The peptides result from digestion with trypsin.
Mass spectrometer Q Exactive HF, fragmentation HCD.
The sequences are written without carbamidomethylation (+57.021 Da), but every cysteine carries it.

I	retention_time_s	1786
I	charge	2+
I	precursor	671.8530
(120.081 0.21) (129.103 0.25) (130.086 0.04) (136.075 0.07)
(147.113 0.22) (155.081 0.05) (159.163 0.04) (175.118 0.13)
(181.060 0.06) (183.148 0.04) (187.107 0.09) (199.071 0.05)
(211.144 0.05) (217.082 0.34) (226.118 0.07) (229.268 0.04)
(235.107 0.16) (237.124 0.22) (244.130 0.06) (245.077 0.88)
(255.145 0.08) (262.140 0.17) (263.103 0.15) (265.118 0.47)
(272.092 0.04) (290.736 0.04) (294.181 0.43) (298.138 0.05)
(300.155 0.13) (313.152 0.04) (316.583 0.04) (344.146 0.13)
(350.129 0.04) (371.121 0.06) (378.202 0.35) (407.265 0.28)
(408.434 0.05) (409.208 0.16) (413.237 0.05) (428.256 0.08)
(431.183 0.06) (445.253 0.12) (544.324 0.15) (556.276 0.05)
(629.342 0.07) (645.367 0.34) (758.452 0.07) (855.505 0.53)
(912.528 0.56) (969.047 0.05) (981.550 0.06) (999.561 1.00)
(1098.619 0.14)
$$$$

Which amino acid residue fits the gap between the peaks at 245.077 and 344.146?
Peak-to-peak difference 99.069; matches valine (V), residue mass 99.068.

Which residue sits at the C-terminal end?
Arginine (R)

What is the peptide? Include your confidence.
DEVSGPLTVNVGR
Confidence: confident, 99%
Lower-ranked matches: none

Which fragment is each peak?
- 155.081: internal GP
- 175.118: y1
- 183.148: internal PL-28
- 187.107: internal VS
- 211.144: internal PL
- 217.082: a2
- 226.118: internal VSG-18
- 244.130: internal VSG
- 245.077: b2
- 344.146: b3
- 428.256: y8^2+
- 445.253: y4
- 544.324: y5
- 645.367: y6
- 758.452: y7
- 855.505: y8
- 912.528: y9
- 981.550: y10-18
- 999.561: y10
- 1098.619: y11

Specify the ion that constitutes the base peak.
For m/z 999.561, the assignment is y10: the last 10 residues (SGPLTVNVGR), charge 1+.

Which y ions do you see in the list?
y1, y4, y5, y6, y7, y8, y9, y10 and y11.

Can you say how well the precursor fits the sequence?
The error is +1.9 ppm, given a calculated m/z of 671.8517.